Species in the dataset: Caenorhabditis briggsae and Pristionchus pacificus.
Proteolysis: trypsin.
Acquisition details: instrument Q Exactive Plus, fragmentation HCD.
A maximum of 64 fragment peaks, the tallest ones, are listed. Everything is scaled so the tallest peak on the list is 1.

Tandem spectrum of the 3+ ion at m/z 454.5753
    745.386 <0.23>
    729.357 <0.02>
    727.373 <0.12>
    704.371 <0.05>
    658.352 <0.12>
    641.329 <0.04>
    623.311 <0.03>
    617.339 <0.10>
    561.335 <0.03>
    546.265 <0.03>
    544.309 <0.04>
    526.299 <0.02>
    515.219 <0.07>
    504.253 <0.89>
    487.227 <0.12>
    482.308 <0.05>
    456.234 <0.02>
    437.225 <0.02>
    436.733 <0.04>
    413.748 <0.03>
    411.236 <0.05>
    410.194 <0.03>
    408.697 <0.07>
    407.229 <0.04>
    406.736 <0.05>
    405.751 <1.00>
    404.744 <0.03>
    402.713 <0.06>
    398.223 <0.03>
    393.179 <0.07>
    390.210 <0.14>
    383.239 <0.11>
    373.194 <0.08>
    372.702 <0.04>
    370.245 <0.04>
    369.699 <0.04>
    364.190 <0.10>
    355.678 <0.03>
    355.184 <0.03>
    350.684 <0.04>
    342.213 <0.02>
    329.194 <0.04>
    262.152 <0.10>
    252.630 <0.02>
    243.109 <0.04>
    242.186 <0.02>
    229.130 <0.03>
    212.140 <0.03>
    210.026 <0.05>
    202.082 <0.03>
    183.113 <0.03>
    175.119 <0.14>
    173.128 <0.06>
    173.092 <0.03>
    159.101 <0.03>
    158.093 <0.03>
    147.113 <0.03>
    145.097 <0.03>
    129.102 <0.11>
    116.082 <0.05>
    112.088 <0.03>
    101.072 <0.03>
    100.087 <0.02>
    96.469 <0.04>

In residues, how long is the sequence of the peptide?
12 residues long.

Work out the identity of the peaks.
  175.119 y1 +R
  262.152 y2 +S
  390.210 y3 +Q
  504.253 y4 +N
  252.630 y4^2+
  617.339 y5 +L
  704.371 y6 +S
  242.186 b2 +KI
  370.245 b3 +Q
  544.309 b5 +SS
  658.352 b6 +N
  745.386 b7 +S
  373.194 b7^2+
  158.093 y1-NH3
  487.227 y4-NH3
  526.299 b5-H2O
  641.329 b6-NH3
  727.373 b7-H2O
  364.190 b7-H2O^2+
  202.082 int. SN
  243.109 int. NQ
  101.072 imm Q
  112.088 imm R-NH3

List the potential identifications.
KIQSSNSLNQSR (0.99)

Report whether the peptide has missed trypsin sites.
1 missed: after K1.